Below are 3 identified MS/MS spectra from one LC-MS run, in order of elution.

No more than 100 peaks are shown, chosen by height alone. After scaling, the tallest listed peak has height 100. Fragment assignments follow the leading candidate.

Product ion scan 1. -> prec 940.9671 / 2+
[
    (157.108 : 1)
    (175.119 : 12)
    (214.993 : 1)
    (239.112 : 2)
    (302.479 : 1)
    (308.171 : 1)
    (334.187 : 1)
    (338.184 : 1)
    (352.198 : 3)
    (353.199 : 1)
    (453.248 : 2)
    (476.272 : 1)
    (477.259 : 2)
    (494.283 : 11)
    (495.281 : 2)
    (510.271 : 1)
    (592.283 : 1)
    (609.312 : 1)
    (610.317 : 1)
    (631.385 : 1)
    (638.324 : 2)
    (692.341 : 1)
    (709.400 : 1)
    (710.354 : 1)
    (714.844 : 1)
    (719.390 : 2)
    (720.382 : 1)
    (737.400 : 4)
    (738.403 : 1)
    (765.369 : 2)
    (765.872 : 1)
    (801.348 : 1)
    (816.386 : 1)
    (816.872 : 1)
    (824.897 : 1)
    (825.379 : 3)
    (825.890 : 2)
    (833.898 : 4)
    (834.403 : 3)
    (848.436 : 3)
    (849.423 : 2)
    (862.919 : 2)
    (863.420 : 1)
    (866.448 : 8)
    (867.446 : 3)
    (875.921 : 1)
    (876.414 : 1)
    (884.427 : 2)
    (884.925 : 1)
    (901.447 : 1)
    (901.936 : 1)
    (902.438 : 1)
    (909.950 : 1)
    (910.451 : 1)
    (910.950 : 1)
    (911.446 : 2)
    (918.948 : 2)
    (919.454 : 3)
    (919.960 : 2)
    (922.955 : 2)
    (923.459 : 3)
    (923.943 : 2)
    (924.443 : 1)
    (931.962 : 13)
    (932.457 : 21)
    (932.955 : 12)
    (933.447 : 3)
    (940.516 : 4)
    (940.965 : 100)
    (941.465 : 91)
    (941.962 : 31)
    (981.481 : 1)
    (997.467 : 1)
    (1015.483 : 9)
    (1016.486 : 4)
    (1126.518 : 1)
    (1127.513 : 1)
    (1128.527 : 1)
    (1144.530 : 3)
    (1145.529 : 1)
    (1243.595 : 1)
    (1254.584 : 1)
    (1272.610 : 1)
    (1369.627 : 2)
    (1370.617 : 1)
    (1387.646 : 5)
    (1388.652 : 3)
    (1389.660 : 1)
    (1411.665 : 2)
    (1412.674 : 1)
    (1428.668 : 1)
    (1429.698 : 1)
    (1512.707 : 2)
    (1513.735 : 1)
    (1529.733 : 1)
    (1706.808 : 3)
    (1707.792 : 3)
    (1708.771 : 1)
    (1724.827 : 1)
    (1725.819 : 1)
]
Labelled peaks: y1 +R at 175.119; y3 +YR at 494.283; y4 +D at 609.312; y6 +EK at 866.448; y7 +D at 981.481; y9 +VY at 1243.595; y11 +GQ at 1428.668; y11 2+ at 714.844; y12 +T at 1529.733; y12 2+ at 765.369; y13 2+ +H at 833.898; y14 2+ +T at 884.427; b3 +ITH at 352.198; b4 +T at 453.248; b5 +G at 510.271; b6 +Q at 638.324; b7 +V at 737.400; b9 +YD at 1015.483; b10 +E at 1144.530; b11 +K at 1272.610; b12 +D at 1387.646; b14 +YR at 1706.808; y1-H2O at 157.108; y3-H2O at 476.272; y3-NH3 at 477.259; y4-NH3 at 592.283; y6-H2O at 848.436; y6-NH3 at 849.423; y11-NH3 at 1411.665; y12-NH3 at 1512.707; y13-H2O 2+ at 824.897; y13-NH3 2+ at 825.379; y14-NH3 2+ at 875.921; b3-H2O at 334.187; b7-H2O at 719.390; b7-NH3 at 720.382; b9-H2O at 997.467; b10-H2O at 1126.518; b10-NH3 at 1127.513; b12-H2O at 1369.627; a7 at 709.400; precursor-H2O 2+ at 931.962; precursor-NH3 2+ at 932.457; precursor 2+ at 940.965; int(TH) at 239.112; b3 M+1 at 353.199; y4 M+1 at 610.317; b7 M+1 at 738.403; y12 2+ M+1 at 765.872; y13 2+ M+1 at 834.403; y6 M+1 at 867.446; y14 2+ M+1 at 884.925; precursor-NH3 2+ M+1 at 932.955; precursor 2+ M+1 at 941.465; precursor 2+ M+2 at 941.962; b9 M+1 at 1016.486; b10 M+1 at 1145.529; b12 M+1 at 1388.652; b12 M+2 at 1389.660; y11-NH3 M+1 at 1412.674
Top hit: ITHTGQVYDEKDYRR 99%
Mods: none | Elemental formula: C81H125N25O27 | Monoisotopic mass: 1879.9177 Da | Taxon: Rattus norvegicus | Observed mass: 1879.920 Da | Stretches of unproven order: Y13-R14

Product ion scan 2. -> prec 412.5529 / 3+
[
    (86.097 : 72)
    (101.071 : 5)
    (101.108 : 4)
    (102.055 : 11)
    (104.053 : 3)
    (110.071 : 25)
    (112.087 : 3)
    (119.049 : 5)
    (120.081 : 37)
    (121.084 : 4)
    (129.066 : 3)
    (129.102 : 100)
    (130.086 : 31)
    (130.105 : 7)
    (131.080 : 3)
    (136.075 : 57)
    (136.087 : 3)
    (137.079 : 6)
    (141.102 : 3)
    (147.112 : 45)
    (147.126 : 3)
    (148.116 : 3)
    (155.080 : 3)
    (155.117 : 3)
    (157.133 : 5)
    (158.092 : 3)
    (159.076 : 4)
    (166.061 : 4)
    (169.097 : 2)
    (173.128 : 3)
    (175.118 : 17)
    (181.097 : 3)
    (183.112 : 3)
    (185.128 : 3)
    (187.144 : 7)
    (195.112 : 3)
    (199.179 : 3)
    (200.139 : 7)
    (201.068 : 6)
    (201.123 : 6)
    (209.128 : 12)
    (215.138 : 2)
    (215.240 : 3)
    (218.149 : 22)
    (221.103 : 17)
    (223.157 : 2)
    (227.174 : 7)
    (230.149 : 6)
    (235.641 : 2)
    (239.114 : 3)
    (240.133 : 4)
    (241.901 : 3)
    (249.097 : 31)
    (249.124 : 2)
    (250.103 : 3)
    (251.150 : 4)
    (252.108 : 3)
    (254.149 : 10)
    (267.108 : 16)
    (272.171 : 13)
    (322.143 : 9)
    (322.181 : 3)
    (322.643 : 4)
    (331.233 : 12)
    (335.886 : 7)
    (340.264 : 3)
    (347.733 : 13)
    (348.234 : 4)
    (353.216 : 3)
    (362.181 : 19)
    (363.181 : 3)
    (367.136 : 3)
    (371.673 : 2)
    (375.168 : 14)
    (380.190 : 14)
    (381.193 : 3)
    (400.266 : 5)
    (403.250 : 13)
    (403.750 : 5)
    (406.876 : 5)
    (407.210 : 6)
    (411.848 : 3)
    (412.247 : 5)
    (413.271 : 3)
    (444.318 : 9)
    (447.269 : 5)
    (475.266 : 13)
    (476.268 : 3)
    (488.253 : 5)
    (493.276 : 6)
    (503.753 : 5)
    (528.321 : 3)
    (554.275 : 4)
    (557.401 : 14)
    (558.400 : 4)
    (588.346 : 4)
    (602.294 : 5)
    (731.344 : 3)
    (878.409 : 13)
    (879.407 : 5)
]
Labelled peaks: y1 +K at 147.112; y2 +C(+125.05) at 375.168; y3 +L at 488.253; y4 +N at 602.294; y5 +E at 731.344; y6 +F at 878.409; y7 2+ +K at 503.753; y8 2+ +T at 554.275; b2 +KT at 230.149; y1-H2O at 129.102; y1-NH3 at 130.086; a1 at 101.108; precursor-NH3 3+ at 406.876; immonium L/I at 86.097; immonium E at 102.055; immonium F at 120.081; immonium F M+1 at 121.084; y1-H2O M+1 at 130.105; y1 M+1 at 148.116; precursor-NH3 3+ M+1 at 407.210; y6 M+1 at 879.407
Top hit: KTKFENLC(+125.05)K 99%
Mods: N-ethylmaleimide on C8 | Elemental formula: C55H90N14O16S | Monoisotopic mass: 1234.6380 Da | Observed mass: 1234.637 Da | Stretches of unproven order: none

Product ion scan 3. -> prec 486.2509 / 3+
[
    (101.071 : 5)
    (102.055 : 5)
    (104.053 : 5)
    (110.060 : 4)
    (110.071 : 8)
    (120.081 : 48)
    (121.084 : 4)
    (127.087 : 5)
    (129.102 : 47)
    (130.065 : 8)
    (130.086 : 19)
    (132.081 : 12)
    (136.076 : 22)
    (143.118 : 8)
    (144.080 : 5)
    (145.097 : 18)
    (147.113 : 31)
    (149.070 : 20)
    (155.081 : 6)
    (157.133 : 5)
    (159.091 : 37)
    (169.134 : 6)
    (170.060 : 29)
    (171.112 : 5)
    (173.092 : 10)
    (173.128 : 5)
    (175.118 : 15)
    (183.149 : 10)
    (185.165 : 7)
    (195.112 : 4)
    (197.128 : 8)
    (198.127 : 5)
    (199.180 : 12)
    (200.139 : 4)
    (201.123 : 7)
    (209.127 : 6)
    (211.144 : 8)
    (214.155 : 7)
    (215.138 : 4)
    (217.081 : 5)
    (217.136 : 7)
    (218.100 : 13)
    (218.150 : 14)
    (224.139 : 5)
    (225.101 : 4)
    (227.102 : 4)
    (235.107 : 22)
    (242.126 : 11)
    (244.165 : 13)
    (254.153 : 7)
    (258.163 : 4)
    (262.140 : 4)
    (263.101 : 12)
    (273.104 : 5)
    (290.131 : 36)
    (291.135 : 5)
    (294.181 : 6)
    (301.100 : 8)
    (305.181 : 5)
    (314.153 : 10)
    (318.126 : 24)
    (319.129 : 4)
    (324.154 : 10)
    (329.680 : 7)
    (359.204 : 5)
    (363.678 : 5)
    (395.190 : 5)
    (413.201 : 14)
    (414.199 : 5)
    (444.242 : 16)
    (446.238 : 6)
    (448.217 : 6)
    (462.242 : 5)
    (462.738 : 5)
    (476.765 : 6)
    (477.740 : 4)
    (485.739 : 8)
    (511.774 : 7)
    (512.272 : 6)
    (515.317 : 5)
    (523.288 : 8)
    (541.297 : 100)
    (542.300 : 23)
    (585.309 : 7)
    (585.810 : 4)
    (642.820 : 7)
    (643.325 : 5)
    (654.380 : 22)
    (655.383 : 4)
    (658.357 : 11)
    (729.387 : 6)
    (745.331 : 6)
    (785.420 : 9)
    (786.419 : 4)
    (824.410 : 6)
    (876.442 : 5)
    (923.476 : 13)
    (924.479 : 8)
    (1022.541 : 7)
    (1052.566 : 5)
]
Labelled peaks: y1 +K at 147.113; y2 +F at 294.181; y7 at 824.410; y8 +V at 923.476; y8 2+ at 462.242; y9 +V at 1022.541; y9 2+ at 511.774; y10 2+ +F at 585.309; y11 2+ +D at 642.820; b2 +AT at 173.092; y1-H2O at 129.102; y1-NH3 at 130.086; b2-H2O at 155.081; a2 at 145.097; immonium M at 104.053; immonium F at 120.081; immonium F M+1 at 121.084; y9 2+ M+1 at 512.272; y10 2+ M+1 at 585.810; y11 2+ M+1 at 643.325; y8 M+1 at 924.479
Top hit: ATDFVVDRAGMFK 90%
Mods: none | Elemental formula: C65H101N17O19S | Monoisotopic mass: 1455.7180 Da | Taxon: Rattus norvegicus | Observed mass: 1455.731 Da | Stretches of unproven order: A1-T2, D7-M11

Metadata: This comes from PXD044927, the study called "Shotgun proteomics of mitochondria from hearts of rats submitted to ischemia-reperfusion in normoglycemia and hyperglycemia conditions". Sampled organism(s): Rattus norvegicus. Conditions of this sample: material: cardiac mitochondria; treatment: ex vivo ischemia-reperfusion; medium: hyperglycemic Krebs-Henseleit buffer. The protein sample was treated with trypsin for digestion. Which instrument? Q Exactive HF.